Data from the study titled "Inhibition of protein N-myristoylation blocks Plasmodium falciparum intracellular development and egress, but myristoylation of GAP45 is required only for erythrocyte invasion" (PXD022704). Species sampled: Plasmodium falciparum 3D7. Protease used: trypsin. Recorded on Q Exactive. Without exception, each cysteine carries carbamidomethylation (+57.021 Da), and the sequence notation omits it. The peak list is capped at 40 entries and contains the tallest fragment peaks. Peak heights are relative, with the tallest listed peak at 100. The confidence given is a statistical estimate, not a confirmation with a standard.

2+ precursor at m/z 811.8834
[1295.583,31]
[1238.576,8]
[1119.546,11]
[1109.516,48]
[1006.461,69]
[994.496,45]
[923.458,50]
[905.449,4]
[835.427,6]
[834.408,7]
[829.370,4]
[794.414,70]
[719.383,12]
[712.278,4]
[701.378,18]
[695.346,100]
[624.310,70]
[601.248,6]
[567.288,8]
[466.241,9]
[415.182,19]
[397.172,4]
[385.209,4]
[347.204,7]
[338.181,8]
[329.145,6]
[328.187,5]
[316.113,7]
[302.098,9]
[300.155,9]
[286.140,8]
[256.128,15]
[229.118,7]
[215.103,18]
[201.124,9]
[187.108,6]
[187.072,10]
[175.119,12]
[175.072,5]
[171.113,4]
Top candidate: VDLGEDAEVAGTQYR
Match probability: 99%
Mods: none; Chemical formula: C68H107N19O27; Monoisotopic mass: 1621.7584 Da; Precursor error: -3.8 ppm; Intensity explained: 77%; Cleavages seen: 13 of 14; Taxon: Plasmodium falciparum; Precursor neutral mass: 1621.752 Da
Peaks accounted for:
mz,ion
695.346,y6
794.414,y7
624.310,y5
923.458,y8
1109.516,y10
994.496,y9
1295.583,y12
415.182,int(DLGE)
215.103,b2
175.119,y1
187.072,int(GE)
466.241,y3
302.098,int(GED)
201.124,int(DL-CO)
300.155,int(LGE)
286.140,int(DLG)
338.181,y2
1238.576,y11
567.288,y4
316.113,int(EDA)
229.118,int(DL)
187.108,a2
328.187,b3
905.449,y8-H2O
385.209,b4
171.113,int(LG)